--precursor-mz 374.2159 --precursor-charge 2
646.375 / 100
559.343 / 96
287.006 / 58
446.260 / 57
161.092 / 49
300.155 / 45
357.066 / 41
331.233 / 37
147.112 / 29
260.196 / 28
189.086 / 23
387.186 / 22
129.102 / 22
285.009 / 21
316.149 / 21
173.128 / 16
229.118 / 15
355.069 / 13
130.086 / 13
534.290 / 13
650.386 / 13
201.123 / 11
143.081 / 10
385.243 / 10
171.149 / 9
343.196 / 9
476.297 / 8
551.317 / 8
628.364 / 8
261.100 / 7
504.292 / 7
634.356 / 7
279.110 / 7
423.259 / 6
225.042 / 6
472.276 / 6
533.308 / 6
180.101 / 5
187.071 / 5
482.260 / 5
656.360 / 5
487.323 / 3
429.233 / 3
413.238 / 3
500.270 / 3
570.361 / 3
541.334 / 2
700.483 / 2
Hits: {"TSLDALK": "99%"}
Formula: C32H58N8O12 | Theoretical neutral mass: 746.4174 Da | Precursor error: -0.2 ppm | Intensity explained: 68% | Cleavages seen: 6 of 6 | Protein's organism: Spironucleus salmonicida | Neutral mass: 746.417 Da | Order taken from the database: none
Identified fragments:
129.102 → y(1)-H2O
130.086 → y(1)-NH3
147.112 → y(1)
161.092 → a(2)
173.128 → int. SL-CO
187.071 → int. DA
189.086 → b(2)
201.123 → int. SL
229.118 → int. LD
260.196 → y(2)
300.155 → int. LDA
316.149 → int. SLD
331.233 → y(3)
387.186 → int. SLDA
413.238 → int. LDAL
429.233 → y(4)-NH3
446.260 → y(4)
541.334 → y(5)-H2O
559.343 → y(5)
628.364 → y(6)-H2O
646.375 → y(6)

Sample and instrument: This sample is of Spironucleus salmonicida origin. Sample conditions: extract: native anti-HA co-immunoprecipitation eluate. Cleavage enzyme: trypsin. Run on Orbitrap Fusion Lumos.